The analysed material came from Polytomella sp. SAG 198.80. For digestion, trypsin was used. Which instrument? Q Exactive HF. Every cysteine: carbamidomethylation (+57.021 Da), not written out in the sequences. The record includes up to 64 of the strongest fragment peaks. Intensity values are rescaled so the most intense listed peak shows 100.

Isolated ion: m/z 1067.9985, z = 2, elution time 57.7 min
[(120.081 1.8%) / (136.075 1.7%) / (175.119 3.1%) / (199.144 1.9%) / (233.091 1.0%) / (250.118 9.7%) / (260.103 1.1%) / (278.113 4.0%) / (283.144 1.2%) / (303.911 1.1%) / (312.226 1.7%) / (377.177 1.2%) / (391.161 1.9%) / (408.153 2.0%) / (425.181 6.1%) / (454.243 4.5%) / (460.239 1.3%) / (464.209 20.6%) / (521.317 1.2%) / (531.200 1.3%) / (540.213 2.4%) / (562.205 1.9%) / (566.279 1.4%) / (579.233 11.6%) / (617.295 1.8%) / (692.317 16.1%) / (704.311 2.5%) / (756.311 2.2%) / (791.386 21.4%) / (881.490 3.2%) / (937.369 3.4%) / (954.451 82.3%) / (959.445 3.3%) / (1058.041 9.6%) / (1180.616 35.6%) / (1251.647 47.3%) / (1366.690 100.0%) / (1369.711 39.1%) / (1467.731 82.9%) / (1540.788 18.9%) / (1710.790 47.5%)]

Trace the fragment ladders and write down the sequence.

Precursor (2+) at m/z 1067.9985: neutral mass 2133.982 Da.

The y series is read from the C-terminus and starts from water plus a proton (19.018):
y1 175.119: +156.101 = R
y3 377.177: +202.058 = a gap, perhaps A + M, or D + S
y4 464.209: +87.032 = S
y5 579.233: +115.024 = D
y6 692.317: +113.084 = L/I
y7 791.386: +99.069 = V
y8 954.451: +163.065 = Y
y10 1180.616: +226.165 = a gap consistent with L/I + L/I
y11 1251.647: +71.031 = A
y12 1366.690: +115.043 = D
y13 1467.731: +101.041 = T
Whole peptide (MH+) minus the last y ion: 667.26 = residues not identified by this step

Here is the b series, read from the N-terminus and starting from a proton (1.007):
b2 278.113: +277.106 = a gap, perhaps N + Y
b3 425.181: +147.068 = F
b4 540.213: +115.032 = D

Between the cleavages of b 540.213 and y 1467.731, by the precursor mass: 128.05 = Q

Combined: <gap 277.106>FDQTDA<gap 226.165>YVLDS<gap 202.058>R. These steps give only the mass of each gap. Leu and Ile weigh the same, so both are written L.

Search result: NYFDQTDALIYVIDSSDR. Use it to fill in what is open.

277.106: NY, 277.106 by calculation
226.165: LI, 226.168 by calculation
202.058: SD, 202.059 by calculation
Calculated mass 2133.985 Da; observed 2133.982 Da.

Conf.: 99%
Identified fragments:
* 120.081 = imm F
* 136.075 = imm Y
* 175.119 = y1
* 250.118 = a2
* 260.103 = b2-H2O
* 278.113 = b2
* 377.177 = y3
* 391.161 = internal FDQ
* 408.153 = b3-NH3
* 425.181 = b3
* 464.209 = y4
* 540.213 = b4
* 562.205 = y5-NH3
* 579.233 = y5
* 692.317 = y6
* 791.386 = y7
* 937.369 = b8-H2O
* 954.451 = y8
* 1180.616 = y10
* 1251.647 = y11
* 1366.690 = y12
* 1467.731 = y13